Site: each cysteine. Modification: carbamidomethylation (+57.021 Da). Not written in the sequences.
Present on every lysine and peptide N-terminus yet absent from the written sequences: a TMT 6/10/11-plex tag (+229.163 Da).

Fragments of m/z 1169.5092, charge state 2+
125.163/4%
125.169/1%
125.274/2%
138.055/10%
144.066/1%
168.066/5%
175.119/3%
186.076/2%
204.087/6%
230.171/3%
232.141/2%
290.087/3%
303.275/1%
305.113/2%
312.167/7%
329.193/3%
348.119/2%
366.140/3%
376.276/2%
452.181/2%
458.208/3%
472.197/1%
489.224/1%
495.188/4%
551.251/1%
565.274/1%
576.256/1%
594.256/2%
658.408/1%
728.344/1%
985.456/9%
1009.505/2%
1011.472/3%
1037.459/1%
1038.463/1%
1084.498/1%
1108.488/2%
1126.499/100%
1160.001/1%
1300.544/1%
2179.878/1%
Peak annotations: {"175.119": "y1 +R", "232.141": "y2 +G", "565.274": "y5 +GFE", "1160.001": "precursor-H2O++", "230.171": "intact tag"}
Peptide: DDISSYECWCQVGFEGR selected as M+1
Estimated confidence: toss-up
Measured neutral mass: 2337.004 Da (M+1 peak)

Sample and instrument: In terms of species, the sample is from Mus musculus. Sample details: strain: NOD; fraction: HiRIEF fraction 01. The digestion used trypsin. Instrument = Q Exactive HF; fragmentation = HCD.